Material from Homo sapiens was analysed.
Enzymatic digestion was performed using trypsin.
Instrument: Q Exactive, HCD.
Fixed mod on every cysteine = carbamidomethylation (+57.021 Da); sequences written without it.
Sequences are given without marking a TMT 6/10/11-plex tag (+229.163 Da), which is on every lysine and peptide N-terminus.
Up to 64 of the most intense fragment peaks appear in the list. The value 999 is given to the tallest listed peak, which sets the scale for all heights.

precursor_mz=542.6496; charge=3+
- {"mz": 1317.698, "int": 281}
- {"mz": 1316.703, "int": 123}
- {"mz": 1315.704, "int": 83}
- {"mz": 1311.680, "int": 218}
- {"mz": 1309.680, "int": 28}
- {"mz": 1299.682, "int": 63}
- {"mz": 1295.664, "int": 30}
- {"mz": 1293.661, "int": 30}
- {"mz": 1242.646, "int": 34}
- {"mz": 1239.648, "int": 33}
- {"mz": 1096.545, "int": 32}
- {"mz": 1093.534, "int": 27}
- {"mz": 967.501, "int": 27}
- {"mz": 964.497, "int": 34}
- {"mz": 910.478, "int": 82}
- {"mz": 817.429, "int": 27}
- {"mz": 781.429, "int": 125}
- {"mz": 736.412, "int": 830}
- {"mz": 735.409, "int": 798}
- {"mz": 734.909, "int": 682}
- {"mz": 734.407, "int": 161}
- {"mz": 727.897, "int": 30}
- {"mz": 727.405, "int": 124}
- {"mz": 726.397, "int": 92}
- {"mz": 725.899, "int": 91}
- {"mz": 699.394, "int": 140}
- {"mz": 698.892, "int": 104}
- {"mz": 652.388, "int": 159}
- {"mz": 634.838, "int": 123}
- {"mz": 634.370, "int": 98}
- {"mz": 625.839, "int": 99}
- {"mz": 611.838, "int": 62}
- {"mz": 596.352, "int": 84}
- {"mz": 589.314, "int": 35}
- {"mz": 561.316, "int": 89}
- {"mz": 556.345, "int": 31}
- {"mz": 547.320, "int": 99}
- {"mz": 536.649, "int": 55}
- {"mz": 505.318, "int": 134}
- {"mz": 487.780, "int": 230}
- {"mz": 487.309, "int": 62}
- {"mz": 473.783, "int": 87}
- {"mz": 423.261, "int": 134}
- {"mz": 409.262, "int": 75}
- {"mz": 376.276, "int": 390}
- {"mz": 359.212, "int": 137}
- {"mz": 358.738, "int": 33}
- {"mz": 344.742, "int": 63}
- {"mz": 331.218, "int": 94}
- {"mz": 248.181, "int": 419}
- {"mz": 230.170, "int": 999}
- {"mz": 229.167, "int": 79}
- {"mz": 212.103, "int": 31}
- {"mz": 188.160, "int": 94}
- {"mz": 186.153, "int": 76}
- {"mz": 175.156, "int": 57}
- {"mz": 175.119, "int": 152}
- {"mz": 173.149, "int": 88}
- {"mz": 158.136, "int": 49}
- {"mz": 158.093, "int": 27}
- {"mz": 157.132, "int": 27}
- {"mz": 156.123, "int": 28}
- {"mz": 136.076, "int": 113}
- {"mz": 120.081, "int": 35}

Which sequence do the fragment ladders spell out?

The precursor, m/z 542.6496 with charge state 3+, has neutral mass 1624.927 Da.

Stepping through the y ions from the C-terminus, beginning from water plus a proton (19.018):
y1 376.276: +357.258 = K(+229.16)
y2 505.318: +129.042 = E
y3 652.388: +147.070 = F
y4 781.429: +129.041 = E
y5 910.478: +129.049 = E
Delta (MH+ - last y): 715.46 = a gap that fits E + K(+229.16), after taking off the terminal +229.16 (order open)

That gives [715.46]EEFEK; these steps do not settle the rest.

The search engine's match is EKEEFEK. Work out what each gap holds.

715.46 Da is [TMT6plex]-EK[TMT6plex], whose residues add up to 715.463.
The whole peptide comes to 1624.928 Da, against 1624.927 measured.

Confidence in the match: 99%
Fragment annotation: 376.276 [y1 +K], 505.318 [y2 +E], 652.388 [y3 +F], 781.429 [y4 +E], 910.478 [y5 +E], 634.370 [y6++ +K], 359.212 [b1 +E], 358.738 [b2++ +K], 423.261 [b3++ +E], 487.780 [b4++ +E], 561.316 [b5++ +F], 625.839 [b6++ +E], 487.309 [y2-H2O], 331.218 [a1], 536.649 [precursor-H2O+++], 120.081 [imm F], 230.170 [intact tag]